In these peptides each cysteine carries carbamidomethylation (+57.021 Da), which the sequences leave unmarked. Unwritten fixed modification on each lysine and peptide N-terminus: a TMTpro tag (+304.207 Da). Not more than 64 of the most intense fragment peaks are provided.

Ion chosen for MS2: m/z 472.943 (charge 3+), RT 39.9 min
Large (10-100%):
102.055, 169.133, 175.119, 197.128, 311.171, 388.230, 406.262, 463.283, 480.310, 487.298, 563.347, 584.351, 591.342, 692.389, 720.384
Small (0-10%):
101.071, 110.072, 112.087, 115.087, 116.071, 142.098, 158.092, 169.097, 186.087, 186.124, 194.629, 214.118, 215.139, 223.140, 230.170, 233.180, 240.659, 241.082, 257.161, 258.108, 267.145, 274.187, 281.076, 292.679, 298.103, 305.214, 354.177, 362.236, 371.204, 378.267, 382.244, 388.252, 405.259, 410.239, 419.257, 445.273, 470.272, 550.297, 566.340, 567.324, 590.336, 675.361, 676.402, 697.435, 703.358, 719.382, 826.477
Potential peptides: {"TGQEIPVNVR": "99%"}
Modifications: only the fixed ones
Chemical formula: C55[13C]7H106N16[15N]2O19
Matched intensity: 86%
Backbone bonds with an ion: 9 of 9
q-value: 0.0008
Protein match: Cytosolic non-specific dipeptidase (CNDP2, Q96KP4)
Observed mass: 1415.807 Da
Peaks accounted for: y1 +R 175.119 | y2 +V 274.187 | y3 +N 388.230 | y4 +V 487.298 | y5 +P 584.351 | y5^2 292.679 | y6 +I 697.435 | y7 +E 826.477 | b1 +T 406.262 | b2 +G 463.283 | b3 +Q 591.342 | b4 +E 720.384 | y1-NH3 158.092 | y2-NH3 257.161 | y3-NH3 371.204 | y4-NH3 470.272 | y5-NH3 567.324 | b2-H2O 445.273 | b4-NH3 703.358 | a1 378.267 | a3 563.347 | a4 692.389 | internal PV-CO 169.133 | internal GQ 186.087 | internal VN-CO 186.124 | internal PV 197.128 | internal VN 214.118 | internal QE 258.108 | internal PVN 311.171 | internal PVNV 410.239 | Imm-Q 101.071 | Imm-E 102.055 | Imm-R-NH3 112.087 | whole tag 305.214

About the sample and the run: The sample originates from Homo sapiens. Experimental condition: strain: PC3; fraction: 5. Digested with trypsin. The spectra come from Q Exactive, and fragmentation was by HCD.